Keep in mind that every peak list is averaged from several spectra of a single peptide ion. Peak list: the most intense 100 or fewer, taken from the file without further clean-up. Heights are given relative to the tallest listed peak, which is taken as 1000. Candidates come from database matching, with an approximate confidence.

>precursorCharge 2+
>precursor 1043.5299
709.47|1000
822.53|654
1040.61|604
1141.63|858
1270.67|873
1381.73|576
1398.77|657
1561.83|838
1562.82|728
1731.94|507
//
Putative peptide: AALVGLYQETSMLTFEGQK
Confidence in the match: 90%
Other contenders: none
Formula: C93H148N22O30S | Theoretical neutral mass: 2085.0452 Da | Explained intensity: 100%
Peak annotations:
mz,ion
709.47,y6
822.53,y7
1040.61,y9
1141.63,y10
1270.67,y11
1398.77,y12
1561.83,y13
1731.94,y15
1381.73,y12-NH3
1562.82,y13+i

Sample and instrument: Species: Zea mays. Which fragmentation method? HCD. Expect fragment mass errors of up to 0.5 m/z.